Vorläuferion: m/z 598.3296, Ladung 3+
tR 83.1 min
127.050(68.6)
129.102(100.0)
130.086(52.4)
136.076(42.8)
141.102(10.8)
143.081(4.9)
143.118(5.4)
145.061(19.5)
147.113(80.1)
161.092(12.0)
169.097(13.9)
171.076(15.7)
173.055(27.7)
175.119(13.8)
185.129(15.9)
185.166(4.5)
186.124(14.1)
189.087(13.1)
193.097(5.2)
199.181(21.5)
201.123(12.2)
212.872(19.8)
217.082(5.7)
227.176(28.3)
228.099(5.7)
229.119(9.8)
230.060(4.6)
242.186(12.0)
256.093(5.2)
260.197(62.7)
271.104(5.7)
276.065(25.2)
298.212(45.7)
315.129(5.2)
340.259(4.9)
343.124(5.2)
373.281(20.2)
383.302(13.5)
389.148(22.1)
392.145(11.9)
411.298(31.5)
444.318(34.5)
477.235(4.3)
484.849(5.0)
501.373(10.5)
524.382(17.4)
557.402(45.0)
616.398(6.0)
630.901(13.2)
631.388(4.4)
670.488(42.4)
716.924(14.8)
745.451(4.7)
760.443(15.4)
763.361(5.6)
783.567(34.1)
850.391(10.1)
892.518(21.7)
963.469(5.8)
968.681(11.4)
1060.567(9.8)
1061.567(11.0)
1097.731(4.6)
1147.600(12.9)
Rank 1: GDTSGDYEK[Carbamidomethyl]LLLALIK (confidence 0.90)
Elemental formula: C80H133N19O27
Mass error: +2.9 ppm
Share of listed intensity explained: 68%
Cleavages seen: 13 of 15
Organism: Dreissena polymorpha
Precursor neutral mass: 1791.967 Da
Order not shown by the fragments: G1-D2, G5-D6
Identified fragments:
147.11 → y1 +K
260.20 → y2 +I
373.28 → y3 +L
444.32 → y4 +A
557.40 → y5 +L
670.49 → y6 +L
783.57 → y7 +L
968.68 → y8 +K[Carbamidomethyl]
484.85 → y8++
1097.73 → y9 +E
630.90 → y10++ +Y
716.92 → y12++ +GD
760.44 → y13++ +S
173.06 → b2 +GD
129.10 → y1-H2O
130.09 → y1-NH3
242.19 → y2-H2O
256.09 → b3-H2O
343.12 → b4-H2O
145.06 → a2
161.09 → internal-TS-CO
171.08 → internal-TS-H2O
185.13 → internal-LA
189.09 → internal-TS
199.18 → internal-LL-CO
217.08 → internal-DT
227.18 → internal-LL
298.21 → internal-LLA
340.26 → internal-LLL
411.30 → internal-LLLA
136.08 → immonium Y

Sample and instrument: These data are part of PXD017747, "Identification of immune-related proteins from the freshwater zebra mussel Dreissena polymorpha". Organism: Dreissena polymorpha. The protein sample was treated with trypsin for digestion. Instrument of acquisition: Q Exactive HF.